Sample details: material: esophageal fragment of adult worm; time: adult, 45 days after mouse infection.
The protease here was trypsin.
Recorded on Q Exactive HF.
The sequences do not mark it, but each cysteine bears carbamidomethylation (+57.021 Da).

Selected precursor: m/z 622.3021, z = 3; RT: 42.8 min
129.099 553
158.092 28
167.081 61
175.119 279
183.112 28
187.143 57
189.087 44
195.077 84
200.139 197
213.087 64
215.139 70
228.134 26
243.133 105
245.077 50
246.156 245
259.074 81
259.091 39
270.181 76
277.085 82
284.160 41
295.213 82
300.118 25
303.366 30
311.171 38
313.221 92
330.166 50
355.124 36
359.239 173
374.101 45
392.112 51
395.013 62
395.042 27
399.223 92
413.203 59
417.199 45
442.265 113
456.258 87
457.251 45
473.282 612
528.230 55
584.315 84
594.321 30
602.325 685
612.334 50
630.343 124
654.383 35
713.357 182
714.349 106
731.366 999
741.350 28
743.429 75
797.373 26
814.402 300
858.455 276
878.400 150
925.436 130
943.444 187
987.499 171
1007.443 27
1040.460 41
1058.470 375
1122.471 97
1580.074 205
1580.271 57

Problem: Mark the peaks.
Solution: 175.119 y1 +R; 246.156 y2 +A; 359.239 y3 +L; 473.282 y4 +N; 602.325 y5 +E; 731.366 y6 +E; 878.400 y7 +M(+15.99); 1007.443 y8 +E; 1122.471 y9 +D; 200.139 b2 +AK; 313.221 b3 +L; 442.265 b4 +E; 630.343 b6 +ST; 743.429 b7 +L; 858.455 b8 +D; 987.499 b9 +E; 158.092 y1-17; 456.258 y4-17; 584.315 y5-18; 713.357 y6-18; 814.402 y7-64; 943.444 y8-64; 1058.470 y9-64; 183.112 b2-17; 295.213 b3-18; 612.334 b6-18; 187.143 int TL-28; 189.087 int ST; 215.139 int TL; 228.134 int NL; 243.133 int LE; 245.077 int DE; 259.074 int EM(+15.99)-18; 259.091 int EE; 277.085 int EM(+15.99); 330.166 int LES; 374.101 int DEM(+15.99)-18; 392.112 int DEM(+15.99); 417.199 int STLD

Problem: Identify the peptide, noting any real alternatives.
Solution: AKLESTLDEM(+15.99)EENLAR 0.99

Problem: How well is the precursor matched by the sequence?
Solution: The calculated m/z is 622.3034, so the error is -2.1 ppm.

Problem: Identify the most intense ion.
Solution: The peak at m/z 731.366 belongs to y6, i.e. the last 6 residues (EENLAR), charge 1+.

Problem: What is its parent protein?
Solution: Paramyosin (A0A3Q0KIP4), residues 1011 to 1026; the same sequence is also encoded elsewhere (other genes: 4).

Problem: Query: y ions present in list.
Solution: y1, y2, y3, y4, y5, y6, y7, y8 and y9.